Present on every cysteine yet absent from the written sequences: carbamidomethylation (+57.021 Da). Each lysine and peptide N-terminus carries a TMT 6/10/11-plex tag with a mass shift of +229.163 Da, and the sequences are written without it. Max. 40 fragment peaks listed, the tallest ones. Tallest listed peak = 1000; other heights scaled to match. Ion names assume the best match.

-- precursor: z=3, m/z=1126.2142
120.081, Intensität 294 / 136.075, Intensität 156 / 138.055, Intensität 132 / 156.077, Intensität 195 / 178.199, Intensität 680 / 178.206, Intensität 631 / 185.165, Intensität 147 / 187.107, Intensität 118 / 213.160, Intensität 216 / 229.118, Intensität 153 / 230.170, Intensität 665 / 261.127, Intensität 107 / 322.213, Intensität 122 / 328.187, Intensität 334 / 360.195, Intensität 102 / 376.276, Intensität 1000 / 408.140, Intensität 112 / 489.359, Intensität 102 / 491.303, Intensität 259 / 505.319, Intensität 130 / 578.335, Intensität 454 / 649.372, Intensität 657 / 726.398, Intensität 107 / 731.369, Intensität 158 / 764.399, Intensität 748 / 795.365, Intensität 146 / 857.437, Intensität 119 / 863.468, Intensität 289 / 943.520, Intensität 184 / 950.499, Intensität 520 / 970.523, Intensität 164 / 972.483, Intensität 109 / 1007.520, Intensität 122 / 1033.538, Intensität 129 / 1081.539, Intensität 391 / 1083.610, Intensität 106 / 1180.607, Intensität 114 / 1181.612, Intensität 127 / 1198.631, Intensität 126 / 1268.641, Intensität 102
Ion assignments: 120.081 (imm. F); 185.165 (int(LV-CO)); 187.107 (int(SV)); 213.160 (int(LV)); 229.118 (int(VE)); 230.170 (tag ion); 376.276 (y1); 491.303 (y2); 578.335 (y3); 649.372 (y4); 764.399 (y5); 863.468 (y6); 950.499 (y7); 1081.539 (y8); 1180.607 (y9); 1181.612 (y9+i)
Candidate peptides:
1) DVACGTGVDSIMLVEEGFSVMSVDASDK, 90%
PTMs: only the fixed ones
Mass error: -2.4 ppm
Matched intensity: 58%
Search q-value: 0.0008
Protein: Glycine N-methyltransferase (Gnmt, Q9QXF8)
Residues: 63-90
Cleavage: one end was not made by the enzyme

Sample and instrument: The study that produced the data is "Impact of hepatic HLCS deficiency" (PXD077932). Material from Mus musculus was analysed. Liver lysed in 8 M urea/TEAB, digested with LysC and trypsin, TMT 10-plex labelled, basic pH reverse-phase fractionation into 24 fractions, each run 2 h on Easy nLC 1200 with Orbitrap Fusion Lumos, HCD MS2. Experimental condition: run type: fraction series; material: liver; genotype: Hlcs floxed; time: 24 h fasted; tmt mix: eGFP-injected control and iCre-injected Hlcs liver knockout; fraction: 13. The proteins were cleaved with trypsin. The peptide ions were fragmented by HCD; the mass spectrometer was Orbitrap Fusion Lumos.